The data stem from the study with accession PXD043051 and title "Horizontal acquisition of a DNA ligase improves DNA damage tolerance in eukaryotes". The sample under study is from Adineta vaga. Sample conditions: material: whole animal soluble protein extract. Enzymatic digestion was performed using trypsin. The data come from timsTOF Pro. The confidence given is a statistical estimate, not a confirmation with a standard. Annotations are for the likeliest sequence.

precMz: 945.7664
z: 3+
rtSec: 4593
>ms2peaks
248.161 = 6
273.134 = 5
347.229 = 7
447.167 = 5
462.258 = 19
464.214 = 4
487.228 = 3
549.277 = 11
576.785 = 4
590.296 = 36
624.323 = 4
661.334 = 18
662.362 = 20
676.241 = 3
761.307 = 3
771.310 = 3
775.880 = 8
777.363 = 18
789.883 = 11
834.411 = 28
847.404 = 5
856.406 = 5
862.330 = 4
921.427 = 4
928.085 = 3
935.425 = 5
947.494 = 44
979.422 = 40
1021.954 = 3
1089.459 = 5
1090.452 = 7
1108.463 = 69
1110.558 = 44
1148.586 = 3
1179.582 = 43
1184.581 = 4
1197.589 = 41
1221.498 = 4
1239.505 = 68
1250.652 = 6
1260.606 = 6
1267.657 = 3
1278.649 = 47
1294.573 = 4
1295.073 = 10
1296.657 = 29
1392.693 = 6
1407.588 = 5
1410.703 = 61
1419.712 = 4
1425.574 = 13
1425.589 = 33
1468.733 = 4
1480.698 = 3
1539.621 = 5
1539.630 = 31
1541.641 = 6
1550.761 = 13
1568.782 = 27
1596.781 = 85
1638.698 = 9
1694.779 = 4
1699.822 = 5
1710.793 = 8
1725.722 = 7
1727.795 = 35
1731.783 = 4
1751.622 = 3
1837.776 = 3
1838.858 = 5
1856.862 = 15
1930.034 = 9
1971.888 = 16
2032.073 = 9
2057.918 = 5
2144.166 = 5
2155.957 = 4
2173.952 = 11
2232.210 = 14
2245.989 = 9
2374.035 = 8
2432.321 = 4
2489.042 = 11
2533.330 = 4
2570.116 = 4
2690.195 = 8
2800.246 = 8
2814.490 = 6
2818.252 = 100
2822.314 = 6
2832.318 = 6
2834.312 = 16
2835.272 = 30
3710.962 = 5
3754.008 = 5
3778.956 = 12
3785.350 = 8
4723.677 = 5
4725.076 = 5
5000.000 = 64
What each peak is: y3 +ISK = 347.229; y4 +D = 462.258; y7 +DAE = 777.363; y9 +DS = 979.422; y10 +E = 1108.463; y11 +M = 1239.505; y12 +W = 1425.589; y13 +N = 1539.630; y14 +V = 1638.698; y15 +S = 1725.722; b4 = 549.277; b5 +L = 662.362; b7 +GD = 834.411; b8 +L = 947.494; b9 +Y = 1110.558; b10 +S = 1197.589; b11 +V = 1296.657; b12 +N = 1410.703; b13 +W = 1596.781; b15 +ME = 1856.862; b16 +D = 1971.888; b18 +SD = 2173.952; b20 +AE = 2374.035; b21 +D = 2489.042; y10-H2O = 1090.452; y11-H2O = 1221.498; y13-H2O++ = 761.307; b10-H2O = 1179.582; b10-H2O++ = 590.296; b11-H2O = 1278.649; b12-H2O = 1392.693; b13-H2O++ = 789.883; b14-NH3 = 1710.793; b15-H2O = 1838.858; b18-H2O = 2155.957; a13 = 1568.782; parent = 2835.272; int(WME) = 447.167; int(YSVN) = 464.214; int(SVNW) = 487.228
Possible identities:
- RQTYLGDLYSVNWMEDSDAEDISK	99%
Modifications: none
Formula: C122H183N31O45S
Calculated mass: 2834.2705 Da
Precursor mass error: +2.4 ppm
Bond coverage: 16 of 23
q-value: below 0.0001